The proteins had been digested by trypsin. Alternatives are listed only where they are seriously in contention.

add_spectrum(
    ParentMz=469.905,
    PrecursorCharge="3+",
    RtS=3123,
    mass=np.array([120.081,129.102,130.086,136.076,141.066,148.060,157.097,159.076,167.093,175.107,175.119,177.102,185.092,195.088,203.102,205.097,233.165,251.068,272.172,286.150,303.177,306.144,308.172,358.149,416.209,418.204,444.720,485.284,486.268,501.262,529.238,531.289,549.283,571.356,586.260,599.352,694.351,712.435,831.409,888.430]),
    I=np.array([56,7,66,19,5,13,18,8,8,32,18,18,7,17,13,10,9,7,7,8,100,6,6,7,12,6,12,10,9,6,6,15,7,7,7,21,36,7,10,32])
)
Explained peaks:
y1+	175.119
y2+	303.177
y3+	418.204
y4+	531.289
y5+	694.351
y6+	831.409
y6++	416.209
y7+	888.430
y7++	444.720
y8++	501.262
b2+	203.102
y2-NH3+	286.150
b2-H2O+	185.092
a2+	175.107
int(TG-H2O)	141.066
int(TG)	159.076
int(GH-CO)	167.093
int(GF-CO)	177.102
int(GH)	195.088
int(GF)	205.097
int(TGF)	306.144
int(IGH)	308.172
int(GHY)	358.149
int(HYLD)	529.238
imm F	120.081
imm Y	136.076
Peptide: TTGFIGHYLDQR
Conf.: firm
Competing matches: -
Monoisotopic mass: 1406.6943 Da | Share of listed intensity explained: 71% | Backbone bonds with an ion: 9 of 11 | From protein: ATP-citrate synthase (PTSG_09520, F2UL87) | Protein positions: 1047-1058 | Precursor neutral mass: 1406.693 Da